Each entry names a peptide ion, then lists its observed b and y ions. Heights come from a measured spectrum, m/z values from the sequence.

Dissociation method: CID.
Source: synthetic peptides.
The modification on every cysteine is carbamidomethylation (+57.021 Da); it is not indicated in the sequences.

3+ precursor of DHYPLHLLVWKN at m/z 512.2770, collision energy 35
438.722 100 <b7^2>
382.180 75 <b6^2>
495.264 75 <b8^2>
641.869 59 <y10^2>
544.798 52 <b9^2>
659.388 51 <y5>
253.093 43 <b2>
546.303 41 <y4>
560.337 39 <y9^2>
626.293 29 <b5>
772.472 28 <y6>
447.235 27 <y3>
416.156 26 <b3>
637.838 26 <b10^2>
701.885 24 <b11^2>
763.352 16 <b6>
455.269 14 <y7^2>
1088.589 10 <b9>
261.156 7 <y2>
1022.615 4 <y8>
386.739 4 <y6^2>
989.520 3 <b8>
909.531 3 <y7>
876.436 3 <b7>
1274.668 1 <b10>
330.197 1 <y5^2>
257.108 1 <b4^2>
273.655 1 <y4^2>
1119.667 1 <y9>
224.121 1 <y3^2>

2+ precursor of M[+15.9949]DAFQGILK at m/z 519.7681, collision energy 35
705.429 100 <y6>
776.466 66 <y7>
334.107 48 <b3>
263.070 40 <b2>
430.302 38 <y4>
558.361 35 <y5>
260.197 28 <y2>
779.339 23 <b7>
892.423 21 <b8>
481.175 13 <b4>
891.493 12 <y8>
609.234 10 <b5>
388.737 5 <y7^2>
373.281 4 <y3>
666.255 2 <b6>
446.250 2 <y8^2>
353.218 2 <y6^2>
147.113 2 <y1>

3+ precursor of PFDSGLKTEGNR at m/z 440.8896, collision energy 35
538.770 100 <y10^2>
612.304 50 <y11^2>
576.274 32 <y5>
481.257 32 <y9^2>
475.226 18 <y4>
360.155 18 <b3>
346.183 14 <y3>
617.293 10 <b6>
245.128 9 <b2>
745.388 7 <b7>
352.688 7 <y6^2>
288.640 6 <y5^2>
423.721 4 <b8^2>
488.243 4 <b9^2>
704.369 3 <y6>
409.230 2 <y7^2>
373.198 2 <b7^2>
504.209 2 <b5>
175.119 1 <y1>
447.187 1 <b4>
145.085 1 <y2^2>
516.753 1 <b10^2>
874.474 1 <y8>
817.453 1 <y7>
846.436 1 <b8>
437.741 1 <y8^2>
1032.500 1 <b10>

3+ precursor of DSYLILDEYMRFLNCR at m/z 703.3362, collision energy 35
758.855 100 <y11^2>
815.397 86 <y12^2>
871.939 48 <y13^2>
953.471 21 <y14^2>
592.298 20 <b5>
479.214 18 <b4>
644.800 16 <y9^2>
449.193 13 <y3>
830.408 10 <b13^2>
580.279 10 <y8^2>
562.277 9 <y4>
366.130 9 <b3>
433.227 8 <y6^2>
773.866 8 <b12^2>
967.445 7 <b15^2>
865.446 5 <y6>
709.345 5 <y5>
820.409 3 <b7>
498.747 3 <y7^2>
949.451 3 <b8>
996.487 2 <y7>
335.150 2 <y2>
887.429 1 <b14^2>
1112.515 1 <b9>
1243.555 1 <b10>
225.100 1 <y3^2>
355.176 1 <y5^2>
203.066 1 <b2>
1399.656 1 <b11>
1159.550 1 <y8>

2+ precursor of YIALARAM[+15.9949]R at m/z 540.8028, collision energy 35
532.313 100 <b5>
906.487 49 <b8>
277.155 39 <b2>
348.192 32 <b3>
175.119 21 <y1>
688.414 16 <b6>
402.729 16 <y7^2>
393.191 14 <y3>
804.451 9 <y7>
759.451 7 <b7>
620.330 7 <y5>
459.271 6 <y8^2>
367.211 5 <y6^2>
461.276 5 <b4>
733.414 5 <y6>
549.293 4 <y4>
322.154 3 <y2>
917.535 3 <y8>
344.711 1 <b6^2>
275.150 1 <y4^2>
380.229 1 <b7^2>

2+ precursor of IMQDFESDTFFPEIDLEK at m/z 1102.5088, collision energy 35
843.446 100 <y7>
990.514 55 <y8>
1361.572 34 <b11>
966.387 29 <b8>
1440.689 24 <y12>
1137.583 18 <y9>
1214.503 16 <b10>
1238.630 13 <y10>
1067.435 11 <b9>
504.266 10 <y4>
1353.657 10 <y11>
1569.732 10 <y13>
980.447 9 <y16^2>
1700.751 5 <b14>
617.350 5 <y5>
851.360 5 <b7>
764.328 5 <b6>
1716.800 4 <y14>
1831.827 3 <y15>
1045.967 3 <y17^2>
746.393 3 <y6>
635.286 2 <b5>
389.239 2 <y3>
1587.667 2 <b13>
488.217 2 <b4>
1815.778 2 <b15>
916.417 1 <y15^2>
1928.862 1 <b16>
373.190 1 <b3>
1458.625 1 <b12>
569.295 1 <y9^2>
785.370 1 <y13^2>
677.332 1 <y11^2>
1959.886 1 <y16>

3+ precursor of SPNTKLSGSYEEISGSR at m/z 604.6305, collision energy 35
406.204 100 <y4>
647.302 57 <b12^2>
648.331 53 <y6>
519.289 52 <y5>
319.172 49 <y3>
703.844 37 <b13^2>
582.780 36 <b11^2>
747.360 28 <b14^2>
777.374 25 <y7>
814.400 12 <y15^2>
872.447 10 <b9>
757.378 9 <y14^2>
528.278 7 <b5>
586.265 7 <y11^2>
518.259 7 <b10^2>
1035.510 6 <b10>
728.394 6 <b7>
706.854 6 <y13^2>
641.362 5 <b6>
470.722 5 <y8^2>
940.437 4 <y8>
400.183 4 <b4>
262.151 3 <y2>
1293.596 3 <b12>
819.386 3 <b16^2>
389.190 3 <y7^2>
785.415 3 <b8>
642.807 3 <y12^2>
542.749 2 <y10^2>
1164.553 2 <b11>
260.148 2 <y5^2>
775.870 2 <b15^2>
185.092 2 <b2>
175.119 1 <y1>
862.926 1 <y16^2>
514.238 1 <y9^2>
324.669 1 <y6^2>
299.135 1 <b3>
1084.491 1 <y10>
393.211 1 <b8^2>
203.606 1 <y4^2>
1027.469 1 <y9>
321.184 1 <b6^2>
364.701 1 <b7^2>
1171.523 1 <y11>

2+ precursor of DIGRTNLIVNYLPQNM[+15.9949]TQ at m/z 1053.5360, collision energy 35
1372.758 100 <b12>
734.314 85 <y6>
980.501 53 <b17^2>
996.023 30 <y17^2>
982.568 29 <b9>
1259.674 25 <b11>
847.398 24 <y7>
1124.504 19 <y9>
735.409 18 <b13^2>
883.500 18 <b8>
1010.461 14 <y8>
939.481 13 <y16^2>
1223.573 13 <y10>
1096.611 10 <b10>
856.460 7 <b15^2>
770.416 7 <b7>
1336.657 5 <y11>
799.438 4 <b14^2>
1449.741 4 <y12>
509.202 4 <y4>
657.331 4 <b6>
1597.870 2 <b14>
1469.811 2 <b13>
1711.913 2 <b15>
395.159 2 <y3>
1664.831 1 <y14>
543.289 1 <b5>
1563.784 1 <y13>
630.341 1 <b11^2>
442.241 1 <b4>
1858.948 1 <b16>
1959.996 1 <b17>
637.261 1 <y5>
1877.954 1 <y16>
1991.038 1 <y17>
1820.932 1 <y15>

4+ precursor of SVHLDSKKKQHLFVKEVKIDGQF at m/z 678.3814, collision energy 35
849.146 100 <b22^3>
842.139 29 <y21^3>
796.453 28 <y20^3>
787.453 27 <b20^3>
668.718 20 <b17^3>
806.441 18 <y7>
806.460 18 <b21^3>
824.470 18 <b14^2>
720.416 17 <y18^3>
935.483 12 <y8>
552.278 10 <b5>
635.695 9 <b16^3>
592.681 9 <b15^3>
888.518 8 <b15^2>
549.982 7 <b14^3>
844.462 7 <y14^2>
701.402 7 <b12^2>
711.416 6 <b18^3>
711.903 6 <y12^2>
648.707 6 <y16^3>
749.111 6 <b19^3>
581.827 5 <y10^2>
908.509 5 <y15^2>
324.167 5 <b3>
767.405 4 <b7>
532.293 4 <y9^2>
563.310 4 <y14^3>
644.860 4 <b11^2>
467.937 3 <b12^3>
468.245 3 <y8^2>
895.500 3 <b8>
774.936 3 <b13^2>
707.372 3 <y6>
579.277 3 <y5>
780.433 3 <y13^2>
758.758 3 <y19^3>
437.243 3 <y11^3>
437.251 3 <b4>
639.310 3 <b6>
516.960 3 <b13^3>
1002.573 3 <b17^2>
512.301 3 <b9^2>
448.253 2 <b8^2>
1063.578 2 <y9>
576.330 2 <b10^2>
972.557 2 <y16^2>
430.242 1 <b11^3>
355.198 1 <y9^3>
1066.621 1 <b18^2>
691.405 1 <y17^3>
384.206 1 <b7^2>
466.193 1 <y4>
1023.595 1 <b9>
351.166 1 <y3>
1137.634 1 <y19^2>
294.145 1 <y2>
1194.176 1 <y20^2>
403.724 1 <y7^2>
341.870 1 <b9^3>
1162.647 1 <y10>
1036.604 1 <y17^2>
1209.187 1 <b21^2>
1309.715 1 <y11>
354.190 1 <y6^2>
320.158 1 <b6^2>
299.171 1 <b8^3>
219.129 1 <b4^2>
1422.799 1 <y12>
1151.653 1 <b10>
1401.796 1 <b12>
256.473 1 <b7^3>
388.220 1 <y10^3>
1647.933 1 <b14>